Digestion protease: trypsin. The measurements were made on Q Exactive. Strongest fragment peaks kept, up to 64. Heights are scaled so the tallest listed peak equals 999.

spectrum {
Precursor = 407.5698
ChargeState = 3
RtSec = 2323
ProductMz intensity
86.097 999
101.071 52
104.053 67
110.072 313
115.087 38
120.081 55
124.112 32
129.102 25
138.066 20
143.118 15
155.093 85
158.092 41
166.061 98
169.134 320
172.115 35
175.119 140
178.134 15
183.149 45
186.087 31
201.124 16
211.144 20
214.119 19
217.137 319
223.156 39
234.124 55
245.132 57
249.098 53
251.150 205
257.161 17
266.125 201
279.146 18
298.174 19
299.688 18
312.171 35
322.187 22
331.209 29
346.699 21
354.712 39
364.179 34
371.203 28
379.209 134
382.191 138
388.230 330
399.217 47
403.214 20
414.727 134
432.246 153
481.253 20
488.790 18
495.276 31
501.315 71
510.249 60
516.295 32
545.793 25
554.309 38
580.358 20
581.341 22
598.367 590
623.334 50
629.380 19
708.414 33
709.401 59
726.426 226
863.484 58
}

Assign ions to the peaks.
y1 +R = 175.119; y3 +GV = 331.209; y4 +G = 388.230; y5 +L = 501.315; y6 +P = 598.367; y6^2 = 299.688; y7 +Q = 726.426; y8 +H = 863.484; y8^2 = 432.246; y9^2 +I = 488.790; y10^2 +M = 554.309; b2 +IM = 245.132; b4 +IH = 495.276; b5 +Q = 623.334; b5^2 = 312.171; y1-NH3 = 158.092; y2-NH3 = 257.161; y4-NH3 = 371.203; y6-NH3 = 581.341; y7-NH3 = 709.401; y10-NH3^2 = 545.793; a2 = 217.137; PL-CO internal = 183.149; PL internal = 211.144; GGV internal = 214.119; IH-CO internal = 223.156; IH internal = 251.150; HQ internal = 266.125; IHQ internal = 379.209; MIH internal = 382.191; MIHQ internal = 510.249; imm L/I = 86.097; imm Q = 101.071; imm M = 104.053; imm H = 110.072

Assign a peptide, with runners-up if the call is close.
IMIHQPLGGVR
Match confidence: 99%

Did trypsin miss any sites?
The peptide contains none.

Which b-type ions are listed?
b2, b4 and b5.

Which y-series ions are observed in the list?
y1, y3, y4, y5, y6, y7, y8, y9 and y10.